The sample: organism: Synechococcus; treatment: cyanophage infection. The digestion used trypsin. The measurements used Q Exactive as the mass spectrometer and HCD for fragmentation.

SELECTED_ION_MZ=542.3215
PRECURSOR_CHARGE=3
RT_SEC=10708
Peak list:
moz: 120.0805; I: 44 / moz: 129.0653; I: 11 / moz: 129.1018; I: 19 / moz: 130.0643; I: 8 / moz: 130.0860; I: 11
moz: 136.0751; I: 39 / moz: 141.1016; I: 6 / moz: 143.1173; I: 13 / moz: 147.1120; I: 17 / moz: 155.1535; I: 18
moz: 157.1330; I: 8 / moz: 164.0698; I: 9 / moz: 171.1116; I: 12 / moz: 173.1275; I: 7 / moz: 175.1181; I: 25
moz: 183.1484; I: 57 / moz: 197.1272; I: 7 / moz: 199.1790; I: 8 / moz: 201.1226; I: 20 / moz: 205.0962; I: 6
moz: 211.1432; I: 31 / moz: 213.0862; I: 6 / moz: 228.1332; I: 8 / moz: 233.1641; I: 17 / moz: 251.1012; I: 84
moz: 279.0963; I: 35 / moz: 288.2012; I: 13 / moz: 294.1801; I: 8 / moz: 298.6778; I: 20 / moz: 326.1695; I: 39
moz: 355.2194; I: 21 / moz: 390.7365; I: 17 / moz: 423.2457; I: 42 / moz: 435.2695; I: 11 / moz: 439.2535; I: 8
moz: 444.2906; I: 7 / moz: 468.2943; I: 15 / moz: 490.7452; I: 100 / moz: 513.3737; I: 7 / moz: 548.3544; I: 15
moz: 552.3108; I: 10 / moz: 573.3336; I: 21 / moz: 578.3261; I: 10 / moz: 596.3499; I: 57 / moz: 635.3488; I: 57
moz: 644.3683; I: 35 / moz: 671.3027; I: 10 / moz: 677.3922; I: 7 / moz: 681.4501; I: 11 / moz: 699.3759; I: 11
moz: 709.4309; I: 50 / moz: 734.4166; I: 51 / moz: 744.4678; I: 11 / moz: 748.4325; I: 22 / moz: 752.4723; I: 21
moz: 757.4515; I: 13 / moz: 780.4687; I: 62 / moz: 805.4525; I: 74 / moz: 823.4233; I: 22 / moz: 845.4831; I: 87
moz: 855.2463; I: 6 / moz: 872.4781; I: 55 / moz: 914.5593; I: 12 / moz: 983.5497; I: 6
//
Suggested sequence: RPTIQLAPLGGGGLFK [99%]
PTMs: none
Molecular formula: C75H125N21O19
Order not shown by the fragments: R1-I4, G11-L14
Peak annotations:
120.0805 → imm F
129.1018 → y1-H2O
130.0860 → y1-NH3
147.1120 → y1
228.1332 → internal-LGG
294.1801 → y2
298.6778 → b5(2+)
355.2194 → b6(2+)
390.7365 → b7(2+)
423.2457 → y9(2+)
468.2943 → b4
578.3261 → y6
596.3499 → b5
635.3488 → y7
677.3922 → y14-H2O(2+)
709.4309 → b6
748.4325 → y8
752.4723 → a7
780.4687 → b7
845.4831 → y9